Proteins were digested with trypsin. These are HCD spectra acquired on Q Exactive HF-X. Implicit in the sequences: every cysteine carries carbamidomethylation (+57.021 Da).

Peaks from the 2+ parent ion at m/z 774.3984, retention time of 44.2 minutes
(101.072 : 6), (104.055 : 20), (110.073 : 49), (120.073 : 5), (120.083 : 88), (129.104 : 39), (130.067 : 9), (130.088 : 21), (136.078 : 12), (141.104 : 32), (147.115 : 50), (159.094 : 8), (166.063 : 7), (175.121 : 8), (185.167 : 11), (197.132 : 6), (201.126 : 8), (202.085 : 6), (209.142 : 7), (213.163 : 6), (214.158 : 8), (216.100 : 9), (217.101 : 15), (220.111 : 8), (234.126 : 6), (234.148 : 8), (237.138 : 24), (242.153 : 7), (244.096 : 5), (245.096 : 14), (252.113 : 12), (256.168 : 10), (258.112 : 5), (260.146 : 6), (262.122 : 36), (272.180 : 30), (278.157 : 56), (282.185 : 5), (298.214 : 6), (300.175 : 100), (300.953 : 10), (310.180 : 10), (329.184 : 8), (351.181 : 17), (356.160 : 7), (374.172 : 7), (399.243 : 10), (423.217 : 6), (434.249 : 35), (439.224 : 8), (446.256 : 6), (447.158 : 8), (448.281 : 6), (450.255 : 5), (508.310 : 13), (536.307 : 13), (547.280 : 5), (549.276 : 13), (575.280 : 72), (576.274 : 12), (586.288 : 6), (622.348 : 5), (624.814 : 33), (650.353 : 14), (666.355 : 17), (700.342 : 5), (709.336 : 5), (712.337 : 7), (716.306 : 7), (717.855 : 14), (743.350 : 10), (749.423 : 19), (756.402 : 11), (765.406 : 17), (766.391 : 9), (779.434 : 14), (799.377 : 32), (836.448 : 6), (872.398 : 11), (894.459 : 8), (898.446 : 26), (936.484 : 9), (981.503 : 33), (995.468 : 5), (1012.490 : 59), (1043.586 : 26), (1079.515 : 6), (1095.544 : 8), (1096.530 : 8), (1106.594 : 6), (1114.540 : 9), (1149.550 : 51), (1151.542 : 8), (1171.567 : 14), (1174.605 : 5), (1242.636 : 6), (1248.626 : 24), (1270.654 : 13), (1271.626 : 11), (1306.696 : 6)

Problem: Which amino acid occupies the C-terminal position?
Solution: Lysine, symbol K.

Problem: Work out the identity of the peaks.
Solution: 300.175 = b2+, 575.280 = y10++, 1012.490 = y9+, 278.157 = y2+, 1149.550 = y10+, 147.115 = y1+, 110.073 = immonium H, 129.104 = y1-H2O+, 434.249 = y4+, 981.503 = b8-H2O+, 624.814 = y11++, 799.377 = y7+, 272.180 = a2+, 898.446 = y8+, 237.138 = internal VH, 1248.626 = y11+, 130.088 = y1-NH3+, 104.055 = immonium M, 749.423 = b6+, 351.181 = internal VHN, 1171.567 = b10+, 717.855 = y12++, 650.353 = b5+, 536.307 = b4+, 549.276 = y5+, 508.310 = a4+, 136.078 = immonium Y, 252.113 = internal HN, 399.243 = b3+, 1114.540 = b9+, 159.094 = immonium W, 1096.530 = b9-H2O+, 209.142 = internal VH-CO, 712.337 = y6+, 836.448 = b7+, 260.146 = y2-H2O+, 423.217 = internal WVH, 586.288 = b10++, 450.255 = internal VHNV, 709.336 = y12-NH3++, 995.468 = y9-NH3+

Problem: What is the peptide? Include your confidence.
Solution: IWVHNVSYDGVMK (prob. 0.99)

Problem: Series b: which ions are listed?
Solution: b2, b3, b4, b5, b6, b7, b9 and b10.

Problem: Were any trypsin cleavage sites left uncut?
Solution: Missed cleavages: none.